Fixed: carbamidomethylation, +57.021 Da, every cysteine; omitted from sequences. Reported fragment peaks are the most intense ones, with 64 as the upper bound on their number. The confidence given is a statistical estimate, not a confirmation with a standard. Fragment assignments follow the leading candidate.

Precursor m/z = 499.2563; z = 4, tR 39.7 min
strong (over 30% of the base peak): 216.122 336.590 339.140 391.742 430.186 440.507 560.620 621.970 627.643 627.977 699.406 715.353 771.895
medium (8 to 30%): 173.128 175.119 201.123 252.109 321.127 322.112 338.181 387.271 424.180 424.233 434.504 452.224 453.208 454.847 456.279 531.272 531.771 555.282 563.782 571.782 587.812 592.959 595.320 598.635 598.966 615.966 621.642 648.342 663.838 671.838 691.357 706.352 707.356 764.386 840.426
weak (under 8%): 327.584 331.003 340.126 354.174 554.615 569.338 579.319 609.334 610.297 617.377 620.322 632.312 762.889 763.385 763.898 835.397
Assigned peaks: no ion series assigned
ID: unknown
Measured neutral mass: 1992.996 Da

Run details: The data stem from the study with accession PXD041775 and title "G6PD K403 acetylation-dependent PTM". Taxon: Homo sapiens. Sample conditions: strain: HEK293T; material: immunoprecipitated Flag-tagged G6PD (gel band); extract: anti-Flag immunoprecipitation, in-gel tryptic digest. Digestion of the proteins employed trypsin. MS instrument: Q Exactive | fragmentation: HCD.